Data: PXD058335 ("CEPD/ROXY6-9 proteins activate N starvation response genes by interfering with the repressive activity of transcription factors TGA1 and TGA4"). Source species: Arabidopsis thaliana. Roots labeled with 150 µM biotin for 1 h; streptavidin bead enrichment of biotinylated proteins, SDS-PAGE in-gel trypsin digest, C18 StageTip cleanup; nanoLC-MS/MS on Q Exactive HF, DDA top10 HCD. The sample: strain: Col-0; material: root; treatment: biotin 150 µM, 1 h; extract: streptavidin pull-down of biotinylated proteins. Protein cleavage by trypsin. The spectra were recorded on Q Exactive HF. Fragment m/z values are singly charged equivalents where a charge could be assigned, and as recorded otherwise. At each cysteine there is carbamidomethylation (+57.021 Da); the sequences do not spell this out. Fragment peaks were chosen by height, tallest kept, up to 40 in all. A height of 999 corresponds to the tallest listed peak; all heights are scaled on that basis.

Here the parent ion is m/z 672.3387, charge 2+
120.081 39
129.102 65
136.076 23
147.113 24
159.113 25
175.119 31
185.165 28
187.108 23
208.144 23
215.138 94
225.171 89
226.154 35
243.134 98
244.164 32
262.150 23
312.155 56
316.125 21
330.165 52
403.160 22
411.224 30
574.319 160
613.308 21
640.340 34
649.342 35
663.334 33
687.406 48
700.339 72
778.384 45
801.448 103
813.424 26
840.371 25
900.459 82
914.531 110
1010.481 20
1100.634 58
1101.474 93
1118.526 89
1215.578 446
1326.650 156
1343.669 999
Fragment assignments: 175.12: y1, 613.31: y5, 700.34: y6, 813.42: y7, 900.46: y8, 1118.53: y9, 1215.58: y10, 226.15: b2, 208.14: b2-H2O, 663.33: parent-H2O 2+, 1343.67: parent, 403.16: int(PW(diox)S), 120.08: Imm-F
Likeliest peptide: KPW(diox)SLSFSFGR (good)
Modifications: dioxidation on W3
Theoretical neutral mass: 1342.6670 Da
Bond coverage: 7 of 10
Neutral mass: 1342.663 Da
Order not fixed by the main ion series: F7-G10